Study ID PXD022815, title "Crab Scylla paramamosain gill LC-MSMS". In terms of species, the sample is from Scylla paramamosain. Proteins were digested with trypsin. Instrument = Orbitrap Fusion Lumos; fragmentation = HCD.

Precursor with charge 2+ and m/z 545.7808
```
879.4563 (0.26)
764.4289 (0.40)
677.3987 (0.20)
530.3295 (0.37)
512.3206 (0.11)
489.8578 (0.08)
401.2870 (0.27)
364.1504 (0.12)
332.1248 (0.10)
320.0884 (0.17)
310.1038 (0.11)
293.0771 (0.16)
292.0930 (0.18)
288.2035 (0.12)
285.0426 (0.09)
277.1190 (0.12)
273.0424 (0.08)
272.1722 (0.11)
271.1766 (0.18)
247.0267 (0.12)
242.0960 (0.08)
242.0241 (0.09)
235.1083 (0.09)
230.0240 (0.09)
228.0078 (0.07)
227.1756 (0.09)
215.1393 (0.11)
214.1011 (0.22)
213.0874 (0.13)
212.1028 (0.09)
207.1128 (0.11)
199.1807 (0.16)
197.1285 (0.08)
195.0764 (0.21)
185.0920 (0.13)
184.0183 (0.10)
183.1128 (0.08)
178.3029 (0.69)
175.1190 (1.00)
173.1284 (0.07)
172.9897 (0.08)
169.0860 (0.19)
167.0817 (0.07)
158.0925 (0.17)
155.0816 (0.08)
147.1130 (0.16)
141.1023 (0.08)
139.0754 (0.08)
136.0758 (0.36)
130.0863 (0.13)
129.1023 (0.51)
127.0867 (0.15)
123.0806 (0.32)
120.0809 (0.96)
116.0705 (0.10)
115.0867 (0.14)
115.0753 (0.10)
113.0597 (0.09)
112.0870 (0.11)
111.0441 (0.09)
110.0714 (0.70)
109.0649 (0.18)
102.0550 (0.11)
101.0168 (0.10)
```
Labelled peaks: immonium E at 102.0550 | immonium R-NH3 at 112.0870 | immonium F at 120.0809 | y_1-NH3 at 158.0925 | y_1 at 175.1190 | b_2-NH3 at 195.0764 | b_2 at 212.1028 | y_2-NH3 at 271.1766 | y_2 at 288.2035 | b_3-NH3 at 310.1038 | internal SFE at 364.1504 | y_3 at 401.2870 | y_4-H2O at 512.3206 | y_4 at 530.3295 | y_5 at 677.3987 | y_6 at 764.4289 | y_7 at 879.4563
Possible identities:
1) NPDSFELIR, high
Modified residues: none
Calculated mass: 1089.5455 Da
Precursor mass error: +1.4 ppm
Explained intensity: 40%
Protein: Argininosuccinate lyase (O3P69_008110, A0AAW0T088)
Protein positions: 295-303
Precursor neutral mass: 1089.547 Da
Order not shown by the fragments: N1-P2